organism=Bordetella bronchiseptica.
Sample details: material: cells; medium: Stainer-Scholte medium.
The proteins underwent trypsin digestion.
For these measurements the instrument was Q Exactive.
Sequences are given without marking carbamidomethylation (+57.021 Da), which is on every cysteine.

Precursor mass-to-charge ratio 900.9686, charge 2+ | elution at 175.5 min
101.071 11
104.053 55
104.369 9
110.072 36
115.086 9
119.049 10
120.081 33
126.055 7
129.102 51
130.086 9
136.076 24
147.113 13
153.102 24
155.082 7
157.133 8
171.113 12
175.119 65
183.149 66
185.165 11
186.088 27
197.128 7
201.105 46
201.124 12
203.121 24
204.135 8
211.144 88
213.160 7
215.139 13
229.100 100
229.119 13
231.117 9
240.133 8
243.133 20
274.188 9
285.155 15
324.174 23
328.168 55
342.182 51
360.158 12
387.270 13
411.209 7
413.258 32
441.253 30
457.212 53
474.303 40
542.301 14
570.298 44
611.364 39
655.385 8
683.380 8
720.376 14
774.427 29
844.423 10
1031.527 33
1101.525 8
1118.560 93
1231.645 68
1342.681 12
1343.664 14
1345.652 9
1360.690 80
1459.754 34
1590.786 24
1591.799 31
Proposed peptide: LPMVELSEQYHSLVR - almost certain
Elemental formula: C80H129N21O24S | Calculated monoisotopic mass: 1799.9240 Da | Precursor error: -0.8 ppm | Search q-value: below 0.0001 | Protein's organism: Bordetella bronchiseptica | Observed mass: 1799.923 Da | Stretches of unproven order: E8-Q9
Interpreted peaks: imm. Q 101.071 | imm. M 104.053 | imm. H 110.072 | imm. Y 136.076 | y1+ 175.119 | a2+ 183.149 | LV-CO internal 185.165 | PM-CO internal 201.105 | LS internal 201.124 | MV-CO internal 203.121 | b2+ 211.144 | LV internal 213.160 | EL-CO internal 215.139 | PM internal 229.100 | VE internal 229.119 | MV internal 231.117 | EL internal 243.133 | y2+ 274.188 | b3-H2O+ 324.174 | PMV internal 328.168 | b3+ 342.182 | MVE internal 360.158 | y3+ 387.270 | a4+ 413.258 | b4+ 441.253 | PMVE internal 457.212 | y4+ 474.303 | a5+ 542.301 | b5+ 570.298 | y5+ 611.364 | a6+ 655.385 | b6+ 683.380 | y6+ 774.427 | y14++ 844.423 | y8+ 1031.527 | y9-NH3+ 1101.525 | y9+ 1118.560 | y10+ 1231.645 | y11-H2O+ 1342.681 | y11-NH3+ 1343.664 | y11+ 1360.690 | y12+ 1459.754 | y13+ 1590.786 | y13+ M+1 1591.799